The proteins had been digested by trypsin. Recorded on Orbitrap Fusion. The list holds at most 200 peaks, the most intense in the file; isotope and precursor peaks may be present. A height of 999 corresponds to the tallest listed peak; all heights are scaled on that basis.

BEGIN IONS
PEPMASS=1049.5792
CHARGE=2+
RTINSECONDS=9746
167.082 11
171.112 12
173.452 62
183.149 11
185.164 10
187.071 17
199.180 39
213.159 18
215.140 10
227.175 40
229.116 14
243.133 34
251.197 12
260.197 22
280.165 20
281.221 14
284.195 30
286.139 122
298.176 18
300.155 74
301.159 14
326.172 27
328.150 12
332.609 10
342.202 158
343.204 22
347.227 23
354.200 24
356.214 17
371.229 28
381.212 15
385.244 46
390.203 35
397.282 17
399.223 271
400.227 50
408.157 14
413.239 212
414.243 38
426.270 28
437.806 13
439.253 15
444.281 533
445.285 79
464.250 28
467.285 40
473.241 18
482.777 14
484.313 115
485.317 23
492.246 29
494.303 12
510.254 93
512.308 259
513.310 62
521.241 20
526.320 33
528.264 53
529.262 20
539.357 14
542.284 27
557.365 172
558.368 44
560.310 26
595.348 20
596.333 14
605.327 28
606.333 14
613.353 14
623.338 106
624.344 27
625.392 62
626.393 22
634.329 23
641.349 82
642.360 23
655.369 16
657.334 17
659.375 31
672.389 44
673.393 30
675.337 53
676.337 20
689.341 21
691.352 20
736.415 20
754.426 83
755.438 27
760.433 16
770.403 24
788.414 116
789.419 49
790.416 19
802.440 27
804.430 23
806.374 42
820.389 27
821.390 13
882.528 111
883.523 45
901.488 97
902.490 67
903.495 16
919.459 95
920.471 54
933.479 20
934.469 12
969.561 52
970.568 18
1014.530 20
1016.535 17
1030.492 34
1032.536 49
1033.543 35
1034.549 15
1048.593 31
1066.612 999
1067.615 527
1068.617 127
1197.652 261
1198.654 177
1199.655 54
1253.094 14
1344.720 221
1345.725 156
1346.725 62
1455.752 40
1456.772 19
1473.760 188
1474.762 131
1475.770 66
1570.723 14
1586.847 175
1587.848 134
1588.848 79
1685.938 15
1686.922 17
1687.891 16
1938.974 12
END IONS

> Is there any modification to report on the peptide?
No.

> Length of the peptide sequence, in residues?
Number of residues: 19.

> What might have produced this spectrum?
LLDAVIEFMPSPLDIPSIK
Chance of being right: 99%

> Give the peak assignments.
AV internal: 171.112
VI-CO internal: 185.164
DA internal: 187.071
a2: 199.180
VI internal: 213.159
IE-CO internal: 215.140
b2: 227.175
LD internal: 229.116
IE internal: 243.133
y2: 260.197
SPL-H2O internal: 280.165
AVI internal: 284.195
DAV internal: 286.139
SPL internal: 298.176
LDA internal: 300.155
LDA internal M+1: 301.159
PLD internal: 326.172
b3: 342.202
b3 M+1: 343.204
y3: 347.227
a4: 385.244
IEF internal: 390.203
LDAV internal: 399.223
LDAV internal M+1: 400.227
EFM internal: 408.157
b4: 413.239
b4 M+1: 414.243
y4-H2O: 426.270
PLDI internal: 439.253
y4: 444.281
y4 M+1: 445.285
a5: 484.313
a5 M+1: 485.317
PSPLD internal: 510.254
b5: 512.308
b5 M+1: 513.310
IEFM internal: 521.241
y5-H2O: 539.357
y5: 557.365
y5 M+1: 558.368
PSPLDI internal: 623.338
PSPLDI internal M+1: 624.344
b6: 625.392
b6 M+1: 626.393
y6-NH3: 655.369
y6: 672.389
y6 M+1: 673.393
b7: 754.426
y8: 882.528
y9: 969.561
y9 M+1: 970.568
b9-H2O: 1014.530
b9: 1032.536
b9 M+1: 1033.543
b9 M+2: 1034.549
y10: 1066.612
y10 M+1: 1067.615
y10 M+2: 1068.617
y11: 1197.652
y11 M+1: 1198.654
y11 M+2: 1199.655
y12: 1344.720
y12 M+1: 1345.725
y12 M+2: 1346.725
y13-H2O: 1455.752
y13: 1473.760
y13 M+1: 1474.762
y13 M+2: 1475.770
y14: 1586.847
y14 M+1: 1587.848
y14 M+2: 1588.848